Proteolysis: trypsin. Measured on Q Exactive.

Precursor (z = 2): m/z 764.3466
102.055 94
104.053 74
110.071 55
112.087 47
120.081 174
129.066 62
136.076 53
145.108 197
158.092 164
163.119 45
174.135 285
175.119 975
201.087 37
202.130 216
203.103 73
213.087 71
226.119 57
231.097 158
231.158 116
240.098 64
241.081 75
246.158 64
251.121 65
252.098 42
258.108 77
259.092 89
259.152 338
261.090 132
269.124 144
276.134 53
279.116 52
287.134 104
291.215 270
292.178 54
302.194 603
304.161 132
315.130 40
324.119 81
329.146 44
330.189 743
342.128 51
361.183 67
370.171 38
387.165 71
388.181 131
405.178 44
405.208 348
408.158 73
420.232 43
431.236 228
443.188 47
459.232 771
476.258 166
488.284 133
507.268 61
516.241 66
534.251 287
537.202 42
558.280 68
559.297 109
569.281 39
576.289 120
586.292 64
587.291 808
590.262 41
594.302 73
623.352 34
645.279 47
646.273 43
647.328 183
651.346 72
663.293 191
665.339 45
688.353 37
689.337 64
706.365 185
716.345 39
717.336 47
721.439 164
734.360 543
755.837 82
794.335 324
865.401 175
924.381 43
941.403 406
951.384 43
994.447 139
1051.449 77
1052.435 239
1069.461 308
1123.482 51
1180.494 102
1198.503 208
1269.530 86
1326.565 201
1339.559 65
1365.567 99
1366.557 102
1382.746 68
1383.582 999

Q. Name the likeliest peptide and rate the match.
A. [iTRAQ4plex]-GGAEQFMEETER
Confidence: 99%

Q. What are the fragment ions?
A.
- imm. E, 102.055
- imm. M, 104.053
- imm. R-NH3, 112.087
- imm. F, 120.081
- int(GA), 129.066
- whole tag, 145.108
- y1-NH3, 158.092
- a1, 174.135
- y1, 175.119
- int(AE), 201.087
- b1, 202.130
- int(ET-CO), 203.103
- int(ET-H2O), 213.087
- int(ET), 231.097
- a2, 231.158
- int(EQ-H2O), 240.098
- int(EE-H2O), 241.081
- int(FM-CO), 251.121
- int(EQ), 258.108
- int(EE), 259.092
- b2, 259.152
- int(ME), 261.090
- int(QF), 276.134
- int(FM), 279.116
- y2-NH3, 287.134
- a3, 302.194
- y2, 304.161
- int(AEQ), 329.146
- b3, 330.189
- int(EQF-H2O), 387.165
- y3-NH3, 388.181
- int(EQF), 405.178
- y3, 405.208
- int(FME), 408.158
- a4, 431.236
- b4, 459.232
- y4-H2O, 516.241
- y4, 534.251
- int(FMEE), 537.202
- a5, 559.297
- b5-H2O, 569.281
- b5, 587.291
- y5-H2O, 645.279
- y5-NH3, 646.273
- y5, 663.293
- a6, 706.365
- b6-H2O, 716.345
- b6-NH3, 717.336
- b6, 734.360
- precursor-NH3(2+), 755.837
- y6, 794.335
- b7, 865.401
- y7-NH3, 924.381
- y7, 941.403
- b8, 994.447
- y8-H2O, 1051.449
- y8-NH3, 1052.435
- y8, 1069.461
- b9, 1123.482
- y9-H2O, 1180.494
- y9, 1198.503
- y10, 1269.530
- y11, 1326.565